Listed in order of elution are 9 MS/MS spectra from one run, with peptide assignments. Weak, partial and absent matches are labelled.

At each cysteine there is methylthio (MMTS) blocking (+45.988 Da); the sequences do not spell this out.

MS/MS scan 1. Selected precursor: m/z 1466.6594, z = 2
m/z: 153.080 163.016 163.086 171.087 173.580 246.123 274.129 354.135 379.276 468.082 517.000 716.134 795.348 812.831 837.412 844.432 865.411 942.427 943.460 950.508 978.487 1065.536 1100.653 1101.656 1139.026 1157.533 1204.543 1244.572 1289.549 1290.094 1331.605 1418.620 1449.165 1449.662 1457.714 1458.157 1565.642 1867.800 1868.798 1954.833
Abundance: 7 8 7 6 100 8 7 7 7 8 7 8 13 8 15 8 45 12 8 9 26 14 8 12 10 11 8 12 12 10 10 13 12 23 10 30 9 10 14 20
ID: LLEGEDAHLSSSQFSSSSQFSSGSQSSR
Reliability: 0.90
Annotated peaks:
795.348	y8
837.412	a8
865.411	b8
942.427	y9
978.487	b9
1065.536	b10
1157.533	y11
1244.572	y12
1331.605	y13
1418.620	y14
1458.157	precursor-NH3++
1867.800	y18
1868.798	y18 13C
1954.833	y19

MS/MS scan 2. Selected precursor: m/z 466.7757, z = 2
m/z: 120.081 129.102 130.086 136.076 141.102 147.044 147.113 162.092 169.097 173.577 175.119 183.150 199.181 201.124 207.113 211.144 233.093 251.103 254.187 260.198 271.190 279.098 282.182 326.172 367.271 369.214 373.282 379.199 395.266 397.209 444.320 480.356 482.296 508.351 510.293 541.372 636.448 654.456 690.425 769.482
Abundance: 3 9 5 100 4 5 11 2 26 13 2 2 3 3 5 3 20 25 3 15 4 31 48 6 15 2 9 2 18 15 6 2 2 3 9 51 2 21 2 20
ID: YDLPAIIK
Reliability: 0.99
Annotated peaks:
129.102	y1-H2O
130.086	y1-NH3
136.076	imm Y
141.102	int. PA-CO
147.113	y1
169.097	int. PA
183.150	int. LP-CO
211.144	int. LP
251.103	a2
260.198	y2
271.190	y5++
279.098	b2
282.182	int. LPA
326.172	int. DLP
373.282	y3
395.266	int. LPAI
397.209	int. DLPA
444.320	y4
541.372	y5
654.456	y6
769.482	y7

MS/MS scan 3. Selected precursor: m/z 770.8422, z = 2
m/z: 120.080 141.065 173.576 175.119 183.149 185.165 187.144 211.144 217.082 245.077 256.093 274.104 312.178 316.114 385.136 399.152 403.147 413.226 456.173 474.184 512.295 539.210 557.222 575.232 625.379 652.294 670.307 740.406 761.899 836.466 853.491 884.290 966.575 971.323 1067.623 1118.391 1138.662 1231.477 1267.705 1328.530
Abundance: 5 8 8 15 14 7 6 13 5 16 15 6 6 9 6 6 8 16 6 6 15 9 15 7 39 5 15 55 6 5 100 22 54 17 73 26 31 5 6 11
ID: VIPLFSPQCGECR
Reliability: 0.99
Annotated peaks:
120.080	imm F
175.119	y1
185.165	a2
884.290	y7
971.323	y8
1118.391	y9
1231.477	y10
1328.530	y11

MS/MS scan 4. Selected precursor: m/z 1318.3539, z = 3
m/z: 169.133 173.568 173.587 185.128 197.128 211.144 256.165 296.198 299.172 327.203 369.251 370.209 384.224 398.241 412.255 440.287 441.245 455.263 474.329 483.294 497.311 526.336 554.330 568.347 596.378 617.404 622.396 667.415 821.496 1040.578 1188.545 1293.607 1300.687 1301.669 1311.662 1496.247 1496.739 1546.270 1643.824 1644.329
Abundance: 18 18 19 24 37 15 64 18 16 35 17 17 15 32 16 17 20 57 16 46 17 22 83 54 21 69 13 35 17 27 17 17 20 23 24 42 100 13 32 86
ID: AIAIAAGVPVVPGTDSPISSLHEAHEFSNTYGFPIIFK
Reliability: 0.60
Annotated peaks:
185.128	b2
256.165	b3
296.198	int. VPV
299.172	int. AAGV
327.203	int. AIAA
369.251	b4
440.287	b5
568.347	b7
617.404	y5
667.415	b8
821.496	y7
1496.247	y27++
1496.739	y27++ 13C
1643.824	y30++
1644.329	y30++ 13C

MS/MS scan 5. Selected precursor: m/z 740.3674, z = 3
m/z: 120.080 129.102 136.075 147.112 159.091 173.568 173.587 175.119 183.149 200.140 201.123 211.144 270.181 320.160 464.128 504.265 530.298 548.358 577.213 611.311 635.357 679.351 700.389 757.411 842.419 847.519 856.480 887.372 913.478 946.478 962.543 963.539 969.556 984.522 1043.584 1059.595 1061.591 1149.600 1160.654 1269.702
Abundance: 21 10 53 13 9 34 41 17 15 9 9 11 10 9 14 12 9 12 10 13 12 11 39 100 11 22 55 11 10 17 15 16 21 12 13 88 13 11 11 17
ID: GGCEAIVDTGTSLLVGPVEEVK
Reliability: 0.90
Annotated peaks:
129.102	y1-H2O
147.112	y1
270.181	int. LVG
464.128	b5
504.265	y4
577.213	b6
700.389	y6
757.411	y7
856.480	y8
969.556	y9
Another precursor seems to contribute: VGYTPDWIFLLR/2 at m/z 740.40, with y1 175.119, b3 320.160, y4 548.358, y6 847.519, y7 962.543, y8 1059.595, y9 1160.654

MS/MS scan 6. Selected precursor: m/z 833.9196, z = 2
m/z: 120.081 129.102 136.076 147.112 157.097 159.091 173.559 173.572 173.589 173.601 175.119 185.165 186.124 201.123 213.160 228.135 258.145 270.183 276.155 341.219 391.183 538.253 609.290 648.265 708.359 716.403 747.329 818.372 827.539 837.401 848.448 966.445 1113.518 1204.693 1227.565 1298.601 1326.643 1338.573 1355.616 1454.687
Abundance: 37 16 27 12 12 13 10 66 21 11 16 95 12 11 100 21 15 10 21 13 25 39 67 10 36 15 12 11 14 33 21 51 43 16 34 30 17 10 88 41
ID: VLVGANFEEVAFDEK
Reliability: 0.99
Annotated peaks:
120.081	imm F
129.102	y1-H2O
147.112	y1
157.097	int. VG
185.165	a2
213.160	b2
228.135	int. VGA
258.145	y2-H2O
270.183	int. LVG
276.155	y2
341.219	int. LVGA
391.183	y3
538.253	y4
609.290	y5
708.359	y6
837.401	y7
966.445	y8
1113.518	y9
1227.565	y10
1298.601	y11
1338.573	y12-NH3
1355.616	y12
1454.687	y13

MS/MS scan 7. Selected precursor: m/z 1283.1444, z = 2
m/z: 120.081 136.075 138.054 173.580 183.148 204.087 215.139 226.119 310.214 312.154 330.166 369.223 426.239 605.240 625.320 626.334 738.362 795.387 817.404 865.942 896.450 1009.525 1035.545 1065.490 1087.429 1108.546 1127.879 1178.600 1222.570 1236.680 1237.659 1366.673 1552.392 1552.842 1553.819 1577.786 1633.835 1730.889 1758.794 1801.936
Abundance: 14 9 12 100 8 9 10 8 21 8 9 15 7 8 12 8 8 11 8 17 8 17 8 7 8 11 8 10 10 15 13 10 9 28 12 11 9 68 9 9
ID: LTLVCSTAPGPLELDLTGDLESFK
Reliability: 0.90
Annotated peaks:
120.081	imm F
215.139	b2
226.119	int. APG
310.214	b3-H2O
312.154	int. DLT-H2O
330.166	int. DLT
738.362	y6
795.387	y7
817.404	y15++
865.942	y16++
896.450	y8
1009.525	y9
1366.673	y12
1633.835	y15
1730.889	y16
1801.936	y17

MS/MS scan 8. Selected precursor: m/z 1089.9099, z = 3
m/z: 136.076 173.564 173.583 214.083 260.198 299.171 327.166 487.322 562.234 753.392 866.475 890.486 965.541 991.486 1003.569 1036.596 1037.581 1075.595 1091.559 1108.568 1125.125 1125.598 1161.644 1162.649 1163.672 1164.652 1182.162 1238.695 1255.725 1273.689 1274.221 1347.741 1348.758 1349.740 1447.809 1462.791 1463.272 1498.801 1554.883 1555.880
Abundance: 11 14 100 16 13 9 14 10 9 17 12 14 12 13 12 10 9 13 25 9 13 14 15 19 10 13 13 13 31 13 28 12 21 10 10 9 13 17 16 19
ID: GSSLCDIAILVVDIMHGLEPQTIESINILK
Reliability: 0.60
Annotated peaks:
214.083	b3-H2O
260.198	y2
327.166	b4-H2O
487.322	y4
1075.595	y19++
1125.125	y20++
1238.695	y11-NH3
1255.725	y11
1554.883	y14
1555.880	y14 13C

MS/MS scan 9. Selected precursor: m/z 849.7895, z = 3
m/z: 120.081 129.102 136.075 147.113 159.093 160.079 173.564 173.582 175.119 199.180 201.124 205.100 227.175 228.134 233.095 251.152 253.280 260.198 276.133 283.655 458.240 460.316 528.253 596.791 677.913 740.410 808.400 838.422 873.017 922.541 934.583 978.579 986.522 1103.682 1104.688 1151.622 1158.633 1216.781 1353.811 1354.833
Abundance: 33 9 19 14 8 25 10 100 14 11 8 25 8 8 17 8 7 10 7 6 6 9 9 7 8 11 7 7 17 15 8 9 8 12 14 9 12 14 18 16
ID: MTDDELVYNIHLAVNFLVSLLK
Reliability: 0.90
Annotated peaks:
120.081	imm F
129.102	y1-H2O
136.075	imm Y
147.113	y1
205.100	a2
233.095	b2
260.198	y2
460.316	y4
978.579	y17++
1103.682	y10
1104.688	y10 13C
1216.781	y11
1353.811	y12

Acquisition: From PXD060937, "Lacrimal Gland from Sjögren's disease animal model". Material from Mus musculus was analysed. Sample conditions: material: lacrimal gland; strain: NOR/LtJ (NOD-derived); health: Sjögren's disease model (dry eye); time: 38 weeks of age; extract: urea lysate, S-Trap tryptic digest. The digest was prepared with trypsin. Data were collected with HCD fragmentation on Orbitrap Fusion ETD.